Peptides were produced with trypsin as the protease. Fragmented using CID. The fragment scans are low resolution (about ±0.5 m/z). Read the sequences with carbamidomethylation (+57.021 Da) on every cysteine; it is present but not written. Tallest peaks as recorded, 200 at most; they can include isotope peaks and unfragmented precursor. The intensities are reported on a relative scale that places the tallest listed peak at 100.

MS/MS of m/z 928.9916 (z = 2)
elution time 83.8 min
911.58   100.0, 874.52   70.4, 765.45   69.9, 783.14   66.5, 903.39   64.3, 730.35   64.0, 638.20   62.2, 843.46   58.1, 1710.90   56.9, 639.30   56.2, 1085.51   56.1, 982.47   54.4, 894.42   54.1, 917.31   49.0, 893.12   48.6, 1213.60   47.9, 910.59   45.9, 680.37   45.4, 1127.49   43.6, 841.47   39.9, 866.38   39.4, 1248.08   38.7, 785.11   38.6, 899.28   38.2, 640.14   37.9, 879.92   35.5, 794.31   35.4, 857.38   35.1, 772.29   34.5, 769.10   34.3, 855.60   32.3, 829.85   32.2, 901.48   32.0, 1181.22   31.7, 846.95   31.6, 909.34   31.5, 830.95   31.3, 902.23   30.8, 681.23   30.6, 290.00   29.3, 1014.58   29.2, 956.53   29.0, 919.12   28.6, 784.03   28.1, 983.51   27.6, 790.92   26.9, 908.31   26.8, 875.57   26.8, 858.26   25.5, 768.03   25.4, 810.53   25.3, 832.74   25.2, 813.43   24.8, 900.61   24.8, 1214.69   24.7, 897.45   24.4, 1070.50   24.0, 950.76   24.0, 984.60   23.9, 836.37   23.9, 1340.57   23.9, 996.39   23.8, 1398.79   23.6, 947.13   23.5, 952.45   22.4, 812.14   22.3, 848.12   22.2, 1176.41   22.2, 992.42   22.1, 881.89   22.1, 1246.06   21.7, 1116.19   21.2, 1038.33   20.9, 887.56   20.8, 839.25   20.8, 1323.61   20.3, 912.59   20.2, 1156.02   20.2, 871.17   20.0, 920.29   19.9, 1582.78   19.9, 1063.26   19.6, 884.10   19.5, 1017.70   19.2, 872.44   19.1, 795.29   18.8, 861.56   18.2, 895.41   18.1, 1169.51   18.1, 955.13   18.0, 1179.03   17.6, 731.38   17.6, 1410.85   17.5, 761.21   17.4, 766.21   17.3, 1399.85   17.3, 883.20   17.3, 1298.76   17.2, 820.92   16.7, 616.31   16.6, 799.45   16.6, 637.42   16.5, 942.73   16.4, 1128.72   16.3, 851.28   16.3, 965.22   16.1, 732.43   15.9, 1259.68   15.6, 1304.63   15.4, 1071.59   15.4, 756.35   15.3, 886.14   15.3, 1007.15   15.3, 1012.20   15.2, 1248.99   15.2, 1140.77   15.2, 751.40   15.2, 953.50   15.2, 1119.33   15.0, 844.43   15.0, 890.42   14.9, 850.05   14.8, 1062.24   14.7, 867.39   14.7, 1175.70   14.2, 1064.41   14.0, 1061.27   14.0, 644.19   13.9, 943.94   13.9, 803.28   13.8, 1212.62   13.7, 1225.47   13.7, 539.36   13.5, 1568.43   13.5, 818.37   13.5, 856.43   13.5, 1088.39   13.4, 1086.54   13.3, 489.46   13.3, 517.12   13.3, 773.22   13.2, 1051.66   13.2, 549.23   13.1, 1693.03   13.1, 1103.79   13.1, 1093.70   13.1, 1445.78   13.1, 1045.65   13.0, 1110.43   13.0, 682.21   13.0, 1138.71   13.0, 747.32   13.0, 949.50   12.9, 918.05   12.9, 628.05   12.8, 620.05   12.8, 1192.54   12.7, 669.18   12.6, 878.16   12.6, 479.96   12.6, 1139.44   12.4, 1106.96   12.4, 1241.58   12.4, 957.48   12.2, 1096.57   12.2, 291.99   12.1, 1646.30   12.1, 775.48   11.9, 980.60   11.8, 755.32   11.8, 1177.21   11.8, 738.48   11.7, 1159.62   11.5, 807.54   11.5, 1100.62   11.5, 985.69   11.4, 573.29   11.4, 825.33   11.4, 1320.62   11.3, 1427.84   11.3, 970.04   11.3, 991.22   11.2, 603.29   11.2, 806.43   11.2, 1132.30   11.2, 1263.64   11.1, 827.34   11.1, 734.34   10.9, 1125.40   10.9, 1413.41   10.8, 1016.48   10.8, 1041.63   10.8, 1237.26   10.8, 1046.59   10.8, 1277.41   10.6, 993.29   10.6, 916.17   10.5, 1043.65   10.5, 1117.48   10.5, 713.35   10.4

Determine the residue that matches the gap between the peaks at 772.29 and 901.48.
Spacing 129.19 -> glutamate (E), residue mass 129.04.

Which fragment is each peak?
| m/z | ion |
|---|---|
| 616.31 | y6 |
| 730.35 | y7 +N |
| 843.46 | y8 +L |
| 956.53 | y9 +I |
| 1085.51 | y10 +E |
| 1213.60 | y11 +Q |
| 1398.79 | y14 +GGA |
| 765.45 | y15^2+ +M |
| 829.85 | y16^2+ +E |
| 879.92 | y17^2+ +V |
| 573.29 | b6 |
| 644.19 | b7 +A |
| 772.29 | b8 +Q |
| 901.48 | b9 +E |
| 1127.49 | b11 +IL |
| 1241.58 | b12 +N |
| 1340.57 | b13 +V |
| 1582.78 | b15 +LE |
| 1710.90 | b17 +GA |
| 713.35 | y7-NH3 |
| 755.32 | b8-NH3 |
| 996.39 | b10-H2O |
| 731.38 | y7 isotope |
| 773.22 | b8 isotope |
| 844.43 | y8 isotope |
| 957.48 | y9 isotope |
| 1086.54 | y10 isotope |
| 1214.69 | y11 isotope |
| 1399.85 | y14 isotope |

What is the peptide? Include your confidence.
- VVEMGGAQEILNVLEGAK, 99%

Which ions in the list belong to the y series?
y6, y7, y8, y9, y10, y11, y14, y15, y16 and y17.